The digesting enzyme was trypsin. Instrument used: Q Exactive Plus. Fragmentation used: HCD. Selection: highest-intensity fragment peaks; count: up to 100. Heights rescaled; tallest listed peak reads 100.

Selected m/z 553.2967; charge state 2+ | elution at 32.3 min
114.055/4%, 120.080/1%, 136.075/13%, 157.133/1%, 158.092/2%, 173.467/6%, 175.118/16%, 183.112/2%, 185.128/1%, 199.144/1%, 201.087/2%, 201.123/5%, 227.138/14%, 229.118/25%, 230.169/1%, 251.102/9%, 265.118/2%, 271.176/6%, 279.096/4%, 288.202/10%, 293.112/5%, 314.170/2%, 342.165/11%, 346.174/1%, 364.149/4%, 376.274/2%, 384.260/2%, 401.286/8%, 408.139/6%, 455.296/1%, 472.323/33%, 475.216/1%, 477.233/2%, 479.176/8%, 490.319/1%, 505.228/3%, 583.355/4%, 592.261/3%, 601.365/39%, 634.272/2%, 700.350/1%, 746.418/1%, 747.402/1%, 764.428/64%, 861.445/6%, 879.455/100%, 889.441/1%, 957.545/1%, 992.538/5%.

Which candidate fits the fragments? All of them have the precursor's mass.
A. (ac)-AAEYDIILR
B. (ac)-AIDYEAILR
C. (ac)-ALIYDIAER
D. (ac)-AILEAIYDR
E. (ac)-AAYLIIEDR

The answer is B, (ac)-AIDYEAILR. b and y ions matched to peaks: 5 for A, 13 for B, 5 for C, 5 for D and 3 for E.

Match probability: 99%
Peak annotations: {"b1+": 114.055, "Imm-Y": 136.075, "internal-AI-CO": 157.133, "y1-NH3+": 158.092, "y1+": 175.118, "internal-AI": 185.128, "a2+": 199.144, "internal-EA": 201.087, "internal-ID-CO": 201.123, "b2+": 227.138, "internal-ID": 229.118, "internal-DY-CO": 251.102, "internal-YE-CO": 265.118, "y2-NH3+": 271.176, "internal-DY": 279.096, "y2+": 288.202, "internal-YE": 293.112, "a3+": 314.170, "b3+": 342.165, "internal-YEA": 364.149, "y3-NH3+": 384.260, "y3+": 401.286, "internal-DYE": 408.139, "y4-NH3+": 455.296, "y4+": 472.323, "a4+": 477.233, "internal-DYEA": 479.176, "b4+": 505.228, "y5-H2O+": 583.355, "y5+": 601.365, "b5+": 634.272, "y6-H2O+": 746.418, "y6-NH3+": 747.402, "y6+": 764.428, "y7-H2O+": 861.445, "y7+": 879.455, "y8+": 992.538}